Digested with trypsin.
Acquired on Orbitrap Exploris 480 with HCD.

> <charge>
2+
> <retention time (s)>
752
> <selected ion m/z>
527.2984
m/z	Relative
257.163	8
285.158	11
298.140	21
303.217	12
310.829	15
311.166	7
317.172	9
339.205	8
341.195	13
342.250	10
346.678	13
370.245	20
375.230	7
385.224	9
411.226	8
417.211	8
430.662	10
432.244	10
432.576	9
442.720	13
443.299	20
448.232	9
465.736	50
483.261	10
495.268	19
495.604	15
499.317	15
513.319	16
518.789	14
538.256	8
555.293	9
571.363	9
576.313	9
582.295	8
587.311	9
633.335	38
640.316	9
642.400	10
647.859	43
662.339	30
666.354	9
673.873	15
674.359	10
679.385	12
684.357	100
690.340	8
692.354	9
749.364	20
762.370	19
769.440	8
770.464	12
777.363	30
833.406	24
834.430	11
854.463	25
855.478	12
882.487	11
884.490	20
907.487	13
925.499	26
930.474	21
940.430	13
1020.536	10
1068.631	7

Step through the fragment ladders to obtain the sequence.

The precursor at m/z 527.2984, charge 2+, has a neutral mass of 1052.582 Da.

y ladder (C-terminus first), start = water + proton (19.018):
y? 375.230: +356.212 = a gap, not read here
y? 587.311: +212.081 = possibly D + P (order not shown)
y? 684.357: +97.046 = P
y? 854.463: +170.106 = possibly A + V, or G + L/I (order not shown)
y? 925.499: +71.036 = A
The last y ion falls 128.09 short of MH+, which corresponds to K

From the N-terminus, the b series, with one proton (1.007) as its origin:
b? 257.163: +256.156 = possibly K + Q (order not shown)
b? 370.245: +113.082 = L/I
b? 679.385: +309.140 = a gap, not read here
b? 907.487: +228.102 = possibly D + L/I, or E + V, or M + P, or N + N (order not shown)
From the end of the b ladder to the whole peptide (MH+, less water): 128.09 = K

From b 257.163, y 854.463 and the neutral mass: 57.03 = G

Reading, N- to C-terminus: KAGLP(212.081 Da)(228.102 Da)K (unresolved stretches are given as masses). Leu and Ile weigh the same, so both are written L.

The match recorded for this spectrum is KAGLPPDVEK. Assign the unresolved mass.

Gap 212.081 -> PD (212.080)
Gap 228.102 -> VE (228.111)
Whole peptide: calculated 1052.587 Da, measured 1052.582.

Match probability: 99%
Matched peaks: b3 (257.163), int(AGLP) (339.205), a4 (342.250), b4 (370.245), y3 (375.230), parent-NH3^2+ (518.789), y5 (587.311), b7-NH3 (662.339), y6-H2O (666.354), b7 (679.385), y6 (684.357), y8 (854.463), b9 (907.487), y9 (925.499)